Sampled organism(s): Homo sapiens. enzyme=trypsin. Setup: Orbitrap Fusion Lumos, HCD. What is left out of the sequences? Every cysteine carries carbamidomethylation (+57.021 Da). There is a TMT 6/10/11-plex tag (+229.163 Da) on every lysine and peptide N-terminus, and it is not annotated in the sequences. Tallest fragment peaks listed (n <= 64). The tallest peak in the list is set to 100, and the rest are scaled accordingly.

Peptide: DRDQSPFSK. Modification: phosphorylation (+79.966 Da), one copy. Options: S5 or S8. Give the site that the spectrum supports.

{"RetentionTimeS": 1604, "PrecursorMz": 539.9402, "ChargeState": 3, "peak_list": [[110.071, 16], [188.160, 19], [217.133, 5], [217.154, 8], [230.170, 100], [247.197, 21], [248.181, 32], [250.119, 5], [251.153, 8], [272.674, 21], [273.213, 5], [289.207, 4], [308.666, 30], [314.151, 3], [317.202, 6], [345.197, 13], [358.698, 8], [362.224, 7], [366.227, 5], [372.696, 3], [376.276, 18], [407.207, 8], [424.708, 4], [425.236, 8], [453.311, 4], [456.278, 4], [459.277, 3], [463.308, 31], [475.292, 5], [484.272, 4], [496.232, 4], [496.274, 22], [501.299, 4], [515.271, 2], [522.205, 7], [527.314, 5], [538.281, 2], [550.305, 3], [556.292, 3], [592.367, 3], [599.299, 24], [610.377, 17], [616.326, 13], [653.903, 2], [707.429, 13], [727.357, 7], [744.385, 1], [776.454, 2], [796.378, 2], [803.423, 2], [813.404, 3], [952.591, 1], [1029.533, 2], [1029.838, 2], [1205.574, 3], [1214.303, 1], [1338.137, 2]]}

A fit to y2 at 463.308, y3 at 610.377 and y4 at 707.429 is obtained with S5 and not with S8. The residue carrying it is S5: DRDQS[+79.9663]PFSK.

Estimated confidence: 0.99
Matched peaks:
230.170,cleaved tag
251.153,b2^2+
308.666,b3^2+
317.202,a1
345.197,b1
372.696,b4^2+
376.276,y1
407.207,b5-H3PO4^2+
463.308,y2
484.272,b2-NH3
501.299,b2
592.367,y3-H2O
599.299,b3-NH3
610.377,y3
616.326,b3
707.429,y4
727.357,b4-NH3
744.385,b4
776.454,y5-H3PO4
813.404,b5-H3PO4